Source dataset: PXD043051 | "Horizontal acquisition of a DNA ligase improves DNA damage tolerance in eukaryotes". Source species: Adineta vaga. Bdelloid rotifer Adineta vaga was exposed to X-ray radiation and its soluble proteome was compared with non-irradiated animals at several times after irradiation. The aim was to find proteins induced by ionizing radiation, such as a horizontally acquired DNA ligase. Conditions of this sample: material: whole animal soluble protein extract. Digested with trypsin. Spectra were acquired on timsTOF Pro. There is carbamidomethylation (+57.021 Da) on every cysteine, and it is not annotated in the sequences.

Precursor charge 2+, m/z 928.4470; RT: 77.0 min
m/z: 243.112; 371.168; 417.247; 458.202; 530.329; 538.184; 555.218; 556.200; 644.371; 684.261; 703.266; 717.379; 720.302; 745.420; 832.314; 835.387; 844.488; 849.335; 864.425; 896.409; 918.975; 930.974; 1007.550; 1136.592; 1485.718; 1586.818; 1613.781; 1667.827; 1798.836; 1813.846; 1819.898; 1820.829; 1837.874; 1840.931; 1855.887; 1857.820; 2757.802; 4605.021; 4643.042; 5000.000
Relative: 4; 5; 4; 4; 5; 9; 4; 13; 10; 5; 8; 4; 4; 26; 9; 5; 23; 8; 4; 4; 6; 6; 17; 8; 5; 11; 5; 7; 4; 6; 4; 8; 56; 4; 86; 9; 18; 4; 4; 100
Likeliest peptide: QNQSDFEYVTNLLER - 99%
PTMs: none | Formula: C80H122N22O29 | Share of listed intensity explained: 48% | Bonds covered: 11 of 14 | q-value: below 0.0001 | Observed mass: 1854.879 Da | Stretches of unproven order: D5-F6, L13-R15
Assigned peaks:
| m/z | ion |
|---|---|
| 243.112 | b2 |
| 371.168 | b3 |
| 417.247 | y3 |
| 458.202 | b4 |
| 530.329 | y4 |
| 555.218 | b5-H2O |
| 556.200 | b5-NH3 |
| 644.371 | y5 |
| 703.266 | b6-NH3 |
| 720.302 | b6 |
| 745.420 | y6 |
| 832.314 | b7-NH3 |
| 844.488 | y7 |
| 849.335 | b7 |
| 864.425 | y14 2+ |
| 1007.550 | y8 |
| 1136.592 | y9 |
| 1485.718 | y12 |
| 1613.781 | y13 |
| 1855.887 | precursor |